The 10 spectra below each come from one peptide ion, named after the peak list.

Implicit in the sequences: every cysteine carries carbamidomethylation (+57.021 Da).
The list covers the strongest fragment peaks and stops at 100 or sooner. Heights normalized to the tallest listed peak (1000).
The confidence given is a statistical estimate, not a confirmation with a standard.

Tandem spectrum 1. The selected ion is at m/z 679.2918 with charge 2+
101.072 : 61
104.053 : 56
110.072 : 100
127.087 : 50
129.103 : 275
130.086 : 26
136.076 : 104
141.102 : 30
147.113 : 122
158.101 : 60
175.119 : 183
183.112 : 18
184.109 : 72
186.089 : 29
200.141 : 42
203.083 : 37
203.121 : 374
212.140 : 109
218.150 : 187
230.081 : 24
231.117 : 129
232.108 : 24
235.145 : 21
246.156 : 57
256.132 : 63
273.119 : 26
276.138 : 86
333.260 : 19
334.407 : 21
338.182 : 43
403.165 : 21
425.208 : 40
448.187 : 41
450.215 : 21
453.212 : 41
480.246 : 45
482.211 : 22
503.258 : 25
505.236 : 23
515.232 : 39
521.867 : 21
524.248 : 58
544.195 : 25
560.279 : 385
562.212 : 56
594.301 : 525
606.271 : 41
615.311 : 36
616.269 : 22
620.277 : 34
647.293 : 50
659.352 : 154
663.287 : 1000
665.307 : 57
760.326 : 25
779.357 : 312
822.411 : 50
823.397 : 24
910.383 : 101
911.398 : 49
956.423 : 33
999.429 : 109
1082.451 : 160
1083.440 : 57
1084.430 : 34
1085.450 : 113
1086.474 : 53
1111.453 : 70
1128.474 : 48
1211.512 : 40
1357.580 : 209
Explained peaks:
147.113: y1
218.150: y2
480.246: y4
779.357: y7
1082.451: y10
276.138: b2
448.187: b4
129.103: y1-18
130.086: y1-17
200.141: y2-18
212.140: b2-64
515.232: b5-64
562.212: b10-17^2
647.293: precursor-64^2
1357.580: precursor
104.053: imm. M
Leading candidate: M(+15.99)KGDMPSDFDAK (very strong, 99%)
Share of listed intensity explained: 27%; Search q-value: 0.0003

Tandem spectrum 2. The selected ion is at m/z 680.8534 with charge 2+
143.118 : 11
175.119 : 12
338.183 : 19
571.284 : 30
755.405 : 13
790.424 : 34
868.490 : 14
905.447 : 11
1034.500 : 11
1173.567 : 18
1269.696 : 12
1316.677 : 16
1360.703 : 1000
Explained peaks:
175.119: y1
790.424: y7
905.447: y8
1034.500: y9
571.284: b5
755.405: b7
868.490: b8
1173.567: y10-17
143.118: a2
1360.703: precursor
Leading candidate: AVREDAIICTGR (strong, 90%)
Share of listed intensity explained: 96%; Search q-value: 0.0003

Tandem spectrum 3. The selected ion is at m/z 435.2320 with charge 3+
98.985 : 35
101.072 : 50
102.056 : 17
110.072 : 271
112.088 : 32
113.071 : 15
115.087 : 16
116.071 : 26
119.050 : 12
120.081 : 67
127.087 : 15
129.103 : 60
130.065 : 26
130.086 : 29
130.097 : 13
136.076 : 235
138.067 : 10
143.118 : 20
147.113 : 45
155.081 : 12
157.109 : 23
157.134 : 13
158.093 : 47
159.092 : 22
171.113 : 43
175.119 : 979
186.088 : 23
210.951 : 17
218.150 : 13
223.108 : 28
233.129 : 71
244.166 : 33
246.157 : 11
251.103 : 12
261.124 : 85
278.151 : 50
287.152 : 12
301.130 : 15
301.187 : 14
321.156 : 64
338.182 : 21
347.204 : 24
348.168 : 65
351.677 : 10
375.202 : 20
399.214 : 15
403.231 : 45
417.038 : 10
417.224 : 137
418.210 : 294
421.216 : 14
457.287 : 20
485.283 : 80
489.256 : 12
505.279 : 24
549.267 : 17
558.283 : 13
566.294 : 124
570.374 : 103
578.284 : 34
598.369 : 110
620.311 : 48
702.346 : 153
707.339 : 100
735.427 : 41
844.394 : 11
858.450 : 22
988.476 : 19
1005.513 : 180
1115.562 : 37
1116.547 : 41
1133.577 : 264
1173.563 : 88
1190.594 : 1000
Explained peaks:
175.119: y1
246.157: y2
347.204: y3
702.346: y6
351.677: y6^2
858.450: y7
1005.513: y8
1133.577: y9
1190.594: y10
171.113: b2
157.109: y1-18
158.093: y1-17
421.216: y7-17^2
1115.562: y9-18
1116.547: y9-17
558.283: y9-18^2
1173.563: y10-17
143.118: a2
186.088: internal-GQ
489.256: internal-GQFR
101.072: imm. Q
102.056: imm. E
112.088: imm. R-17
120.081: imm. F
Leading candidate: LGQFRPEETAR (very strong, 99%)
Share of listed intensity explained: 55%; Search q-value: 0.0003

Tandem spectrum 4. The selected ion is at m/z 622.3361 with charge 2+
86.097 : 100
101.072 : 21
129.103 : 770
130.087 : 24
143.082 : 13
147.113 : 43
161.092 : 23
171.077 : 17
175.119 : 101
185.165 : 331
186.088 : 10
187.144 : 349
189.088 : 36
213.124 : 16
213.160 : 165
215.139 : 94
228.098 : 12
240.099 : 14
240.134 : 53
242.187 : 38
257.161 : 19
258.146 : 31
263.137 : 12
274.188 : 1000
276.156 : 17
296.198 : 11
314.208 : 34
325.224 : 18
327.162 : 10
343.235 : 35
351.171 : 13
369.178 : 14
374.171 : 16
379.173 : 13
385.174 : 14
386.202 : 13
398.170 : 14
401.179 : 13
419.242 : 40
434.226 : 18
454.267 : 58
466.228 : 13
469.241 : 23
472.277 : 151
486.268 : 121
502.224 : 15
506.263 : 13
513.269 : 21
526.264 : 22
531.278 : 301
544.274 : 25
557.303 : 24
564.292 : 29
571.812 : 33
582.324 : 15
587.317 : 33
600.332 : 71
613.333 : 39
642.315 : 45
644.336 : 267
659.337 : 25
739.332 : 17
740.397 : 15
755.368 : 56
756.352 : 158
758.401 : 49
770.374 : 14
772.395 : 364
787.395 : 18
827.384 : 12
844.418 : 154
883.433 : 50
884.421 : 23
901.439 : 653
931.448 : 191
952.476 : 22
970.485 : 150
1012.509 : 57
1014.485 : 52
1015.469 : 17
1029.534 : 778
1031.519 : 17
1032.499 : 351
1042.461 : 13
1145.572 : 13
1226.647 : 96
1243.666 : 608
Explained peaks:
175.119: y1
274.188: y2
486.268: y4
587.317: y5
644.336: y6
772.395: y7
901.439: y8
1029.534: y9
571.812: y10^2
215.139: b2
343.235: b3
472.277: b4
600.332: b5
758.401: b7
970.485: b9
257.161: y2-17
469.241: y4-17
755.368: y7-17
883.433: y8-18
1012.509: y9-17
506.263: y9-18^2
325.224: b3-18
454.267: b4-18
582.324: b5-18
740.397: b7-18
952.476: b9-18
187.144: a2
613.333: precursor-18^2
1243.666: precursor
186.088: internal-QG
240.134: internal-KE-18
242.187: internal-LK
258.146: internal-KE
386.202: internal-KEQ
86.097: imm. L/I
101.072: imm. Q
Leading candidate: TLKEQGTPDVR (very strong, 99%)
Share of listed intensity explained: 62%; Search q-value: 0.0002

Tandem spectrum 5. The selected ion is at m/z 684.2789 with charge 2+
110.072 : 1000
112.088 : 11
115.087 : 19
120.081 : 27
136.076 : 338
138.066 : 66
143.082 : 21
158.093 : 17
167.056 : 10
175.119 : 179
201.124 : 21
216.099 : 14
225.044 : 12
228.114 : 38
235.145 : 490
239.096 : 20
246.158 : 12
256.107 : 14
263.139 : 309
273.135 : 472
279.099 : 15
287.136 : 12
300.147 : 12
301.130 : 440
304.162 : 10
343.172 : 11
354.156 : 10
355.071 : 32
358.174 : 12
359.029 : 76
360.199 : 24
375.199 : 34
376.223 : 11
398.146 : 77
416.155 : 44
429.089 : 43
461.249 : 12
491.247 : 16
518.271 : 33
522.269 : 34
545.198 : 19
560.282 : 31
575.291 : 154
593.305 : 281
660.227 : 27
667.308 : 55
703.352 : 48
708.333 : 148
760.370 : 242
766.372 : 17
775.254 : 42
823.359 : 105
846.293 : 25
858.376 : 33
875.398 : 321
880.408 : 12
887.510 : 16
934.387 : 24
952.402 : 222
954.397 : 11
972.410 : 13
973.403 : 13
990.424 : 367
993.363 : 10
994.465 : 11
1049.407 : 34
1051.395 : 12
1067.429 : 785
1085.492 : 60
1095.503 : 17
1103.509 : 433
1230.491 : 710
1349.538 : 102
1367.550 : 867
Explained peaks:
175.119: y1
304.162: y2
375.199: y3
522.269: y4
593.305: y5
708.333: y6
823.359: y7
952.402: y8
1067.429: y9
1230.491: y10
301.130: b2
416.155: b3
545.198: b4
660.227: b5
775.254: b6
846.293: b7
993.363: b8
158.093: y1-17
287.136: y2-17
358.174: y3-17
575.291: y5-18
934.387: y8-18
398.146: b3-18
273.135: a2
1367.550: precursor
279.099: internal-YD
110.072: imm. H
112.088: imm. R-17
120.081: imm. F
136.076: imm. Y
Leading candidate: HYDEDDAFAER (very strong, 99%)
Share of listed intensity explained: 66%; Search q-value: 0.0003

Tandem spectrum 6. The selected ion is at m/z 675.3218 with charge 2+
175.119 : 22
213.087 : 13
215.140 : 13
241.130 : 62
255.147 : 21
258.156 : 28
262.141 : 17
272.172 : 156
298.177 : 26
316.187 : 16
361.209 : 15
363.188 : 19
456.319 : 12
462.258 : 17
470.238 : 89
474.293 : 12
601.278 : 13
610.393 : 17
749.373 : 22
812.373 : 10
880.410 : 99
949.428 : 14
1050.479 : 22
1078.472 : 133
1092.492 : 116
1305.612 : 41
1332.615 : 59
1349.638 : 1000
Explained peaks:
175.119: y1
272.172: y2
749.373: y6
880.410: y7
1092.492: y9
258.156: b2
470.238: b4
601.278: b5
812.373: b7
949.428: b8
1078.472: b9
255.147: y2-17
241.130: b2-17
1050.479: a9
1349.638: precursor
Leading candidate: TRPDMPNHEPR (very strong, 99%)
Share of listed intensity explained: 87%; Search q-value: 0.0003

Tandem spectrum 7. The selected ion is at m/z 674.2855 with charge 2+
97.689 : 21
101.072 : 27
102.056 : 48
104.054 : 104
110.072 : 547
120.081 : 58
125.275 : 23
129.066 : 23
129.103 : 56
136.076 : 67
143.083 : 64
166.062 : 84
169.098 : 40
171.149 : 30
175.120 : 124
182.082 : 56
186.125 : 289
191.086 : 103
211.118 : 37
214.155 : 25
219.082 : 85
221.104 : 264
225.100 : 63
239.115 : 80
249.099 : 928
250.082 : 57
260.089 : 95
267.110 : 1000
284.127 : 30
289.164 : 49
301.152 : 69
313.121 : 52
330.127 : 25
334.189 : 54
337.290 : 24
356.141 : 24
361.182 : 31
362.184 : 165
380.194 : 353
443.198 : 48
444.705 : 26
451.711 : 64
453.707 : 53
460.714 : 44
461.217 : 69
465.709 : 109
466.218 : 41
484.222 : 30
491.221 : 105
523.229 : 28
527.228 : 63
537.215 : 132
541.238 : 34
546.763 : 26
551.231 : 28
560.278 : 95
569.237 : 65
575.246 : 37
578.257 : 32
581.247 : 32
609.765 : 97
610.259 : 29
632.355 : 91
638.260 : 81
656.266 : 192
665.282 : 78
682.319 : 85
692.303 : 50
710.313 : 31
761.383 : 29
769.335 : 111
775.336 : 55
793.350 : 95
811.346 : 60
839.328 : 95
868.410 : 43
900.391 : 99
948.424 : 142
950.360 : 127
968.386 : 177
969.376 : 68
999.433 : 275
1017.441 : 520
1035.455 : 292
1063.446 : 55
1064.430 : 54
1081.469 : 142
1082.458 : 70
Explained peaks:
182.082: y1
313.121: y2
537.215: y4
638.260: y5
839.328: y7
968.386: y8
1081.469: y9
541.238: y9^2
609.765: y10^2
267.110: b2
380.194: b3
710.313: b6
948.424: b8
1035.455: b9
950.360: y8-18
1063.446: y9-18
1064.430: y9-17
249.099: b2-18
362.184: b3-18
491.221: b4-18
578.257: b5-18
692.303: b6-18
793.350: b7-18
465.709: b8-18^2
1017.441: b9-18
575.246: b10-17^2
102.056: a1
239.115: a2
682.319: a6
665.282: precursor-18^2
191.086: internal-SM-28
219.082: internal-SM
225.100: internal-HS
356.141: internal-HSM
104.054: imm. M
110.072: imm. H
136.076: imm. Y
Leading candidate: EHIESNTHSMY (very strong, 99%)
Share of listed intensity explained: 65%; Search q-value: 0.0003

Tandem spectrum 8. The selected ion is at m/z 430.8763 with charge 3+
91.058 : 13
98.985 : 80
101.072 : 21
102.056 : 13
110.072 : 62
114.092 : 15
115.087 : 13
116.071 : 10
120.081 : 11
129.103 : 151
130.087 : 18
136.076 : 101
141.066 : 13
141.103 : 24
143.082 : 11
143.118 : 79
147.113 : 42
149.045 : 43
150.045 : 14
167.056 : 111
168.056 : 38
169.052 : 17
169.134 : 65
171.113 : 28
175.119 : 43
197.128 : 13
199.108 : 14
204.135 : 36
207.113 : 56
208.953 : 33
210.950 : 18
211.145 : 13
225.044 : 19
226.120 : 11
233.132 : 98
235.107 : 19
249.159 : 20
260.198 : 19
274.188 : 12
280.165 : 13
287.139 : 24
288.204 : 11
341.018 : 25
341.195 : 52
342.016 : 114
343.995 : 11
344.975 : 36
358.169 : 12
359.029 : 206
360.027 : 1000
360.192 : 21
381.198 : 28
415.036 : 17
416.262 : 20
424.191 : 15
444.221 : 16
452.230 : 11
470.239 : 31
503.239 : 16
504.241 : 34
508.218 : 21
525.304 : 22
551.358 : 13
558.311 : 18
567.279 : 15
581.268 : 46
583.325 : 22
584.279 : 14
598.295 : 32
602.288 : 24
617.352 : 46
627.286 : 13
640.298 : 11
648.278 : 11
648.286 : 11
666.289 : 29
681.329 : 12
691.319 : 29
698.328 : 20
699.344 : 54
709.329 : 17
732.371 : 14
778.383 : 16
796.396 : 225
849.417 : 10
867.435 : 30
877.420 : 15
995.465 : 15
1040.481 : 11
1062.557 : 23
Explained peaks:
147.113: y1
204.135: y2
341.195: y3
470.239: y4
598.295: y5
699.344: y6
796.396: y7
867.435: y8
424.191: b3
129.103: y1-18
130.087: y1-17
452.230: y4-18
581.268: y5-17
681.329: y6-18
778.383: y7-18
849.417: y8-18
197.128: b2-64
360.192: b3-64
233.132: a2
101.072: imm. Q
102.056: imm. E
110.072: imm. H
136.076: imm. Y
Leading candidate: M(+15.99)IYAPTQEHGK (very strong, 99%)
Share of listed intensity explained: 28%; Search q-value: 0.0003

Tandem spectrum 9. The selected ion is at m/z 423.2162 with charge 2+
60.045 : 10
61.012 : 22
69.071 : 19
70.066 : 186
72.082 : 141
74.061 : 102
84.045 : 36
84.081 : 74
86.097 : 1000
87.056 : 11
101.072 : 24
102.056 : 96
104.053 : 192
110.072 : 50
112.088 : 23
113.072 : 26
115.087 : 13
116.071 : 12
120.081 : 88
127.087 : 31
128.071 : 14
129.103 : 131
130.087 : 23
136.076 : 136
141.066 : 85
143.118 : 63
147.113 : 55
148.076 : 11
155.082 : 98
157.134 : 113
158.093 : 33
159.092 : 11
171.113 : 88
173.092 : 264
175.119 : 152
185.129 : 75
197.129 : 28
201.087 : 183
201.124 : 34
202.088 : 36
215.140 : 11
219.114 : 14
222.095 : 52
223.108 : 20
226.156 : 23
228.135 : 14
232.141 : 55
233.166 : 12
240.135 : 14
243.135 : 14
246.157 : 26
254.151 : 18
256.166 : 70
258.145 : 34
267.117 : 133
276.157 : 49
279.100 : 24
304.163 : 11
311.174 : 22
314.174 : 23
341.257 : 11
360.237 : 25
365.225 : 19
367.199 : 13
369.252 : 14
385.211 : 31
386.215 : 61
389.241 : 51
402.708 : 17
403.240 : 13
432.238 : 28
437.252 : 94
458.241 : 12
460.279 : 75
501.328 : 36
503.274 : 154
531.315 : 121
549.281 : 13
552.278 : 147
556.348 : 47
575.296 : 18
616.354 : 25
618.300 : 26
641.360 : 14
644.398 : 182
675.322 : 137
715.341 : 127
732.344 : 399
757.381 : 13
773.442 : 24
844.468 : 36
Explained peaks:
175.119: y1
246.157: y2
432.238: y3
503.274: y4
618.300: y5
675.322: y6
732.344: y7
171.113: b2
228.135: b3
158.093: y1-17
143.118: a2
86.097: imm. L/I
112.088: imm. R-17
159.092: imm. W
Leading candidate: LGGDAWAR (very strong, 98%)
Share of listed intensity explained: 34%; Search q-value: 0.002

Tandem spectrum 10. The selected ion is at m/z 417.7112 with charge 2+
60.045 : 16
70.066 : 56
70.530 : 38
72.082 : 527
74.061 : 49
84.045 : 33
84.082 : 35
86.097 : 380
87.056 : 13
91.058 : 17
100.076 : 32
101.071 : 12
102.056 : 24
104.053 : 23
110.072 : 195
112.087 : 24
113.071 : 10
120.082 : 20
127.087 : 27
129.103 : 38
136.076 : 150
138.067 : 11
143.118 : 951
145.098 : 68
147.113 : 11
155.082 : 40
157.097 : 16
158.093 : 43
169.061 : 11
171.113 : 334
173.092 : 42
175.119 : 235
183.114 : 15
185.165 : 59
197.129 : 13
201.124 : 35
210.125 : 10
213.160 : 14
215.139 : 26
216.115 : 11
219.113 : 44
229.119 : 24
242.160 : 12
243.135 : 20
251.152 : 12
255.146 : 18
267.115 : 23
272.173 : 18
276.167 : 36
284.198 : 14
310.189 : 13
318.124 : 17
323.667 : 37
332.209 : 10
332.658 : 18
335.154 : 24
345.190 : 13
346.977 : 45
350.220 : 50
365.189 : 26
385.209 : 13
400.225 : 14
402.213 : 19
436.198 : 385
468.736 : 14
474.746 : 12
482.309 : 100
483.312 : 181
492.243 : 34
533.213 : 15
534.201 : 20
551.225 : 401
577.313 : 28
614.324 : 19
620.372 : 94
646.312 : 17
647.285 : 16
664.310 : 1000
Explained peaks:
175.119: y1
335.154: y2
436.198: y3
551.225: y4
664.310: y5
332.658: y5^2
171.113: b2
284.198: b3
158.093: y1-17
318.124: y2-17
533.213: y4-18
534.201: y4-17
267.115: y4-18^2
647.285: y5-17
143.118: a2
185.165: internal-VL-28
201.124: internal-LD-28
213.160: internal-VL
229.119: internal-LD
72.082: imm. V
74.061: imm. T
86.097: imm. L/I
112.087: imm. R-17
Leading candidate: AVLDTCR (strong, 85%) or something unlisted (very weak, 15%)
Share of listed intensity explained: 71%; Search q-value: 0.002

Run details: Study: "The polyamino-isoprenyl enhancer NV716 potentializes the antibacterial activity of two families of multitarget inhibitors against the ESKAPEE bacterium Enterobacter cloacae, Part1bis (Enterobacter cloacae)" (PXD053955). Derived from Enterobacter cloacae. The peptides come from proteins digested with trypsin. Instrument of acquisition: Q Exactive Plus. Note that fragments of known charge are reported as if singly charged.